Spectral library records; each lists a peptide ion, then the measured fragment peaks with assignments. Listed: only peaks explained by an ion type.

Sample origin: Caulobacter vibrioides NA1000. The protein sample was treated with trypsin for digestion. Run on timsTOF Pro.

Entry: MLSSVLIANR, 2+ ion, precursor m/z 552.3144
MZ=859.497; abundance=1.00; assignment=y8
MZ=586.370; abundance=0.64; assignment=y5
MZ=473.282; abundance=0.45; assignment=y4
MZ=360.199; abundance=0.39; assignment=y3
MZ=972.586; abundance=0.21; assignment=y9
MZ=685.432; abundance=0.20; assignment=y6
MZ=772.470; abundance=0.19; assignment=y7
MZ=401.185; abundance=0.19; assignment=b4-H2O
MZ=217.139; abundance=0.15; assignment=a2
MZ=841.502; abundance=0.10; assignment=y8-H2O
MZ=500.256; abundance=0.10; assignment=b5-H2O
MZ=332.165; abundance=0.07; assignment=b3
MZ=387.221; abundance=0.06; assignment=int. LSSV
MZ=518.267; abundance=0.04; assignment=b5
MZ=490.266; abundance=0.04; assignment=a5
MZ=477.791; abundance=0.03; assignment=y9-H2O^2+
MZ=272.137; abundance=0.03; assignment=y2-NH3
MZ=842.461; abundance=0.03; assignment=y8-NH3
MZ=613.349; abundance=0.03; assignment=b6-H2O
MZ=245.130; abundance=0.03; assignment=b2
MZ=631.341; abundance=0.02; assignment=b6
Posterior probability: 99%

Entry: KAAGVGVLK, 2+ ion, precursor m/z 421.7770
MZ=714.452; abundance=1.00; assignment=y8
MZ=643.416; abundance=0.42; assignment=y7
MZ=572.378; abundance=0.36; assignment=y6
MZ=555.364; abundance=0.31; assignment=a7
MZ=583.354; abundance=0.24; assignment=b7
MZ=515.356; abundance=0.22; assignment=y5
MZ=285.156; abundance=0.20; assignment=int. AGVG
MZ=427.267; abundance=0.16; assignment=b5
MZ=679.418; abundance=0.16; assignment=b8-NH3
MZ=416.283; abundance=0.14; assignment=y4
MZ=696.443; abundance=0.13; assignment=b8
MZ=260.195; abundance=0.12; assignment=y2
MZ=467.261; abundance=0.11; assignment=b6-NH3
MZ=678.435; abundance=0.10; assignment=b8-H2O
MZ=466.278; abundance=0.09; assignment=b6-H2O
MZ=484.282; abundance=0.09; assignment=b6
MZ=313.186; abundance=0.06; assignment=int. GVGV
MZ=271.177; abundance=0.06; assignment=b3
MZ=565.350; abundance=0.05; assignment=b7-H2O
MZ=566.326; abundance=0.05; assignment=b7-NH3
Posterior probability: 99%

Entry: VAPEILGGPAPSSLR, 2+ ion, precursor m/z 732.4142
MZ=1293.716; abundance=1.00; assignment=y13
MZ=841.457; abundance=0.51; assignment=y9
MZ=954.538; abundance=0.28; assignment=y10
MZ=340.187; abundance=0.23; assignment=int. PEI
MZ=727.402; abundance=0.20; assignment=y7
MZ=623.374; abundance=0.18; assignment=b6
MZ=559.323; abundance=0.14; assignment=y5
MZ=784.432; abundance=0.11; assignment=y8
MZ=1067.629; abundance=0.11; assignment=y11
MZ=1463.832; abundance=0.10; assignment=precursor
MZ=682.880; abundance=0.10; assignment=y14^2+
MZ=510.294; abundance=0.09; assignment=b5
MZ=723.898; abundance=0.04; assignment=precursor-NH3^2+
MZ=477.779; abundance=0.04; assignment=y10^2+
MZ=397.205; abundance=0.03; assignment=b4
Posterior probability: 99%